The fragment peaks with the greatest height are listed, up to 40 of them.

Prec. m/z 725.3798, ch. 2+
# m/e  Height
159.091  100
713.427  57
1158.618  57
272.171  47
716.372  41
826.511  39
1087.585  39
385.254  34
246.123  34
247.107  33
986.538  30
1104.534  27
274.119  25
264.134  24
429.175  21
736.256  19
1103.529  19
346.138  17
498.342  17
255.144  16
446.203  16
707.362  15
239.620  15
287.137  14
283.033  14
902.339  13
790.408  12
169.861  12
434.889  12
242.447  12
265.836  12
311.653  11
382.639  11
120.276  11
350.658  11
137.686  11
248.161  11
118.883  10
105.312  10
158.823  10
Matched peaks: {"y2 +PR": 272.171, "y3 +L": 385.254, "y4 +L": 498.342, "y6 +SQ": 713.427, "y7 +L": 826.511, "y8 +C[Carbamidomethyl]": 986.538, "y9 +T": 1087.585, "y10 +A": 1158.618, "y2-NH3": 255.144, "b2-H2O": 274.119, "b3-NH3": 346.138, "b4-H2O": 446.203, "a2": 264.134, "precursor-H2O^2+": 716.372}
Peptide candidates:
1. QYATC[Carbamidomethyl]LSQLLPR (99%)
Calculated monoisotopic mass: 1448.7446 Da | Explained intensity: 49% | Source protein: Vitamin K-dependent gamma-carboxylase (GGCX, A1KXW0) | Residues: 462-473 | Neutral mass: 1448.745 Da | Residues the ladder does not order: Q1-Y2, S7-Q8, P11-R12

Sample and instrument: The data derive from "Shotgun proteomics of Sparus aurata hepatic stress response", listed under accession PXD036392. Sample origin: Sparus aurata. Experimental condition: material: liver; trial: net handling; time: 45 days. The enzyme used for digestion was trypsin. The instrument in this experiment was Q Exactive.